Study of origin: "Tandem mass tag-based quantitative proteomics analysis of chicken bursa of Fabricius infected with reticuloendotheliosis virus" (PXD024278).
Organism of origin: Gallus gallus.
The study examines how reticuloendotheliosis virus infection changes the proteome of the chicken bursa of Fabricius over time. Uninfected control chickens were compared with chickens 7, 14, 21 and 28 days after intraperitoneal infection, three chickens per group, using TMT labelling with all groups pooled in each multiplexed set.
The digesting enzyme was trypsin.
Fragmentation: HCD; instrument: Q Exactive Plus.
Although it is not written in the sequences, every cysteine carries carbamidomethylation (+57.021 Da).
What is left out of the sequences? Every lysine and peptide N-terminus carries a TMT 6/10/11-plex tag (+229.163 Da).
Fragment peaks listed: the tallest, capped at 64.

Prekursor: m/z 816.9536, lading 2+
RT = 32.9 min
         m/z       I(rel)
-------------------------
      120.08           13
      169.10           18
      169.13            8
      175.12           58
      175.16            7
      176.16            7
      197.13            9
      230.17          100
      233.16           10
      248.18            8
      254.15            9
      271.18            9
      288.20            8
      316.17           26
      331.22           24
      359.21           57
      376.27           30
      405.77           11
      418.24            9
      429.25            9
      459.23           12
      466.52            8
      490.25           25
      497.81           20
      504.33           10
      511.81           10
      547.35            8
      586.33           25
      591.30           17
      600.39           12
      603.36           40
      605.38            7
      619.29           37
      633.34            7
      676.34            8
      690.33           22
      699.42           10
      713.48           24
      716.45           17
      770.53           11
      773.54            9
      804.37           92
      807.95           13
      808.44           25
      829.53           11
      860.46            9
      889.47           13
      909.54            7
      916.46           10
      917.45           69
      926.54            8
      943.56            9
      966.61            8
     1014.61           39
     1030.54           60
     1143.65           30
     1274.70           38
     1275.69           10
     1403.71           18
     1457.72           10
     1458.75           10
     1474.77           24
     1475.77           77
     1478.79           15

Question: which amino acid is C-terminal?
Arginine, i.e. R.

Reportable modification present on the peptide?
No, none to report.

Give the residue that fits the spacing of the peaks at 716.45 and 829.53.
The distance between the peaks is 113.08, which fits the residue mass of leucine or isoleucine (L/I), 113.08.

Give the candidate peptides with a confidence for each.
  EMEANILPAFLR, very strong

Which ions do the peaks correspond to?
F immonium (120.08); internal PA (169.10); y1 (175.12); tag ion (230.17); y2-17 (271.18); y2 (288.20); internal PAF (316.17); a1 (331.22); b1 (359.21); y3-17 (418.24); internal LPAF (429.25); b2 (490.25); y5-17 (586.33); a3 (591.30); y5 (603.36); b3 (619.29); b4 (690.33); y6-17 (699.42); y6 (716.45); b5 (804.37); p-18^2 (807.95); p-17^2 (808.44); y7 (829.53); a6 (889.47); b6 (917.45); y8-17 (926.54); y9 (1014.61); b7 (1030.54); y10 (1143.65)

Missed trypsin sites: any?
There are none.